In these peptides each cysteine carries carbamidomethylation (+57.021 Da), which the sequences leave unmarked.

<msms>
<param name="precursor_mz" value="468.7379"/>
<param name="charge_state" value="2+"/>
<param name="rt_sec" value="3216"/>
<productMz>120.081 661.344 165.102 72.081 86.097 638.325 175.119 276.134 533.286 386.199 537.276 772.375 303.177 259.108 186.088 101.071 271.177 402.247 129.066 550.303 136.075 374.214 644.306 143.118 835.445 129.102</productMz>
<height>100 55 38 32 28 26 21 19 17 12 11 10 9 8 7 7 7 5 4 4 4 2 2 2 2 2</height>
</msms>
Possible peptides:
1. FQQMVQR	99%
Monoisotopic mass: 935.4647 Da; Mass error: -3.7 ppm; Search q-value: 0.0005; Organism: Pseudomonas putida; Observed mass: 935.461 Da
Peak assignments: 72.08 imm(V), 101.07 imm(Q), 120.08 imm(F), 175.12 y1, 259.11 b2-NH3, 276.13 b2, 303.18 y2, 402.25 y3, 533.29 y4, 661.34 y5, 772.38 y6-NH3
Likely co-fragmented peptide: AGGLTYAQR (2+, m/z 468.75): 129.07 b2, 186.09 b3, 374.21 y3, 537.28 y4, 638.33 y5

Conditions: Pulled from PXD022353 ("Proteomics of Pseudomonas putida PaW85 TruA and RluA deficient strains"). Species sampled: Pseudomonas putida KT2440. Experimental condition: strain: PaW85 (KT2440 isogenic); material: whole cells; genotype: wild type; medium: M9 glucose + casamino acids; time: mid-log phase. Digestion protease: trypsin. The instrument used was LTQ Orbitrap XL.